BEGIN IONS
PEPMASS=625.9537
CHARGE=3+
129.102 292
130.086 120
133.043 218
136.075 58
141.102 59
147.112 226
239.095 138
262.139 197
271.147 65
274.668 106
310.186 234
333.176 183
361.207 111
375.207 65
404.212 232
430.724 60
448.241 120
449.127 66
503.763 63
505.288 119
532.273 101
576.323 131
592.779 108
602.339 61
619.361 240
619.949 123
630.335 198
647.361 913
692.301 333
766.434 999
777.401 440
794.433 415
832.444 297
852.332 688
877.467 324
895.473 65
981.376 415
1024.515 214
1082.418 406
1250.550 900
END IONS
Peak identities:
mz,ion
766.434,a6
647.361,b5
852.332,y7
777.401,b6-NH3
981.376,y8
794.433,b6
1082.418,y9
692.301,y6
877.467,b7-H2O
129.102,y1-H2O
619.361,a5
404.212,y4
147.112,y1
133.043,imm C(cam)
1024.515,b8
630.335,b5-NH3
262.139,y2
333.176,y3
576.323,b4
619.949,parent-H2O^3
448.241,b7^2
130.086,y1-NH3
505.288,b3
592.779,b9^2
532.273,y5
449.127,internal C(+57.02)C(+57.02)Q
895.473,b7
503.763,b8-H2O^2
136.075,imm Y
Best candidate: (+57.02)-RYKAAFTEC(+57.02)C(+57.02)QAADK (confidence 55%); or RYK(+57.02)AAFTEC(+57.02)C(+57.02)QAADK (confidence 20%)
The peaks do not settle the modification site.
Precursor neutral mass: 1874.839 Da

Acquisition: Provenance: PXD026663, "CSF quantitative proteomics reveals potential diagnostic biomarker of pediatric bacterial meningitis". This one is from Homo sapiens. Sample details: material: cerebrospinal fluid. Enzymatic digestion was performed using trypsin. The mass spectrometer was Q Exactive. Processing: isotope clusters collapsed and converted to charge 1; other peaks left as measured.